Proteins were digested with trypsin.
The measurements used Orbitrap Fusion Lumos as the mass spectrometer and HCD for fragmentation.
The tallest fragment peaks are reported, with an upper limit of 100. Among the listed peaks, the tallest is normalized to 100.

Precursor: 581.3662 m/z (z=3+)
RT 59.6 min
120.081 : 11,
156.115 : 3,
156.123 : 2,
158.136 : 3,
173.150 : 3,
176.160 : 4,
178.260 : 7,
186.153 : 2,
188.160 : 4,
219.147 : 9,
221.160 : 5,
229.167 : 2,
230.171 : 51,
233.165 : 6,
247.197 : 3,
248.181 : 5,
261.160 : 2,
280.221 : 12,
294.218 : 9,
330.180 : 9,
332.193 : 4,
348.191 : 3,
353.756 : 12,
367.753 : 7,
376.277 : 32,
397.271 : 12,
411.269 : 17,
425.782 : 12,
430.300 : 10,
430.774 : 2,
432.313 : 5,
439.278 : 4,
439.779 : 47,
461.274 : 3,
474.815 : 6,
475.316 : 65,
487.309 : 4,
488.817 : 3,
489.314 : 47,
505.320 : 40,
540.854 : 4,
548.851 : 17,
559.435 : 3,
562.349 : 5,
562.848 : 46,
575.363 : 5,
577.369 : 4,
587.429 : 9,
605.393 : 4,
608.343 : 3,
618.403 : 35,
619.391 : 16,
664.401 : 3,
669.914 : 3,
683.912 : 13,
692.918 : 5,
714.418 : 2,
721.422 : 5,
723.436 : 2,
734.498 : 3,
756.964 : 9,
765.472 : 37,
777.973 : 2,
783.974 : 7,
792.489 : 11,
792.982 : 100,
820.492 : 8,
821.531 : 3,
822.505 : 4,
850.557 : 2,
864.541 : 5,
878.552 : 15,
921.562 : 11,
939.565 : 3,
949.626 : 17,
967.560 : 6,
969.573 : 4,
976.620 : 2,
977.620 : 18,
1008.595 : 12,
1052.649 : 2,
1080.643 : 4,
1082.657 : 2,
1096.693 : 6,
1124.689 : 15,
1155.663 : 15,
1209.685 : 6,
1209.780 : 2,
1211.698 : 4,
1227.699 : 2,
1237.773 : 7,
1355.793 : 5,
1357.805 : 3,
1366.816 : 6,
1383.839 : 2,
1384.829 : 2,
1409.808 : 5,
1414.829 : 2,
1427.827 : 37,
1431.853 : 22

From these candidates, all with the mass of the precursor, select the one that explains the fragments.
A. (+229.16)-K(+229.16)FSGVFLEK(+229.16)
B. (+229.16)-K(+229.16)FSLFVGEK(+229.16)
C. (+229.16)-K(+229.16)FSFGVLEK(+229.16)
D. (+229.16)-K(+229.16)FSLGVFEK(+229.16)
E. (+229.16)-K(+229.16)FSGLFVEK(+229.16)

A
Matching b and y ions: 24 for A, 16 for B, 18 for C, 15 for D and 18 for E.

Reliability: 0.99
Matched peaks: y1 = 376.277; y2 = 505.320; y3 = 618.403; y4 = 765.472; y5 = 864.541; y6 = 921.562; y7 = 1008.595; y8 = 1155.663; b1 = 587.429; b1++ = 294.218; b2 = 734.498; b2++ = 367.753; b3 = 821.531; b3++ = 411.269; b4 = 878.552; b4++ = 439.779; b5 = 977.620; b5++ = 489.314; b6 = 1124.689; b6++ = 562.848; b7 = 1237.773; b7++ = 619.391; b8 = 1366.816; b8++ = 683.912; y2-H2O = 487.309; b4-H2O++ = 430.774; a1 = 559.435; a4 = 850.557; a5 = 949.626; a6 = 1096.693; a7 = 1209.780; parent-H2O+++ = 575.363; int. FL-CO = 233.165; int. FL = 261.160; imm. F = 120.081; tag ion = 230.171